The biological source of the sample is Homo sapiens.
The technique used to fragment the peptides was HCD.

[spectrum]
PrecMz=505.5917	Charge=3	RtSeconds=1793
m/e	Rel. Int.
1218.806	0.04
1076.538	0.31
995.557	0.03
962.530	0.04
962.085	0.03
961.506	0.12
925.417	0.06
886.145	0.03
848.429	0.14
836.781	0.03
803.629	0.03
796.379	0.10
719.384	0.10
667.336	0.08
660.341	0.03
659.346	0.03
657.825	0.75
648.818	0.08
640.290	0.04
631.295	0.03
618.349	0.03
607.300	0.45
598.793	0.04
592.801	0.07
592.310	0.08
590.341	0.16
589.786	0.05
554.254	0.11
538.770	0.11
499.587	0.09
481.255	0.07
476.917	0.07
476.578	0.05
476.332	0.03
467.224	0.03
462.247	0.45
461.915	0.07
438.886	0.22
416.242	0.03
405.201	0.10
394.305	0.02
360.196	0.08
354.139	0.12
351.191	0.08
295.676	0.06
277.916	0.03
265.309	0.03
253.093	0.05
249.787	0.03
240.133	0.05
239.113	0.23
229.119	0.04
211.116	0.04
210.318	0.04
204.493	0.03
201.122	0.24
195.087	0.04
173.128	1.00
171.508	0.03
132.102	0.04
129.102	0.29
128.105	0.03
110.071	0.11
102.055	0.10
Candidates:
1. SITHDIEEKGVRM	99%
Modified residues: none; Molecular formula: C63H107N19O22S; Calculated mass: 1513.7559 Da; Organism: Homo sapiens
Marked peaks: y4 = 462.247, y5 = 590.341, y5 2+ = 295.676, y6 = 719.384, y6 2+ = 360.196, y7 = 848.429, y8 = 961.506, y8 2+ = 481.255, y9 = 1076.538, y9 2+ = 538.770, y10 2+ = 607.300, y10 3+ = 405.201, y11 2+ = 657.825, y11 3+ = 438.886, y12 3+ = 476.578, b2 = 201.122, b5 = 554.254, b6 = 667.336, b7 = 796.379, b8 = 925.417, y6-H2O 2+ = 351.191, y10-NH3 2+ = 598.793, y11-H2O 2+ = 648.818, a2 = 173.128, precursor-H2O 3+ = 499.587, TH-CO internal = 211.116, DI internal = 229.119, TH internal = 239.113, HD internal = 253.093, THD internal = 354.139, ITHD internal = 467.224, immonium E = 102.055, immonium H = 110.071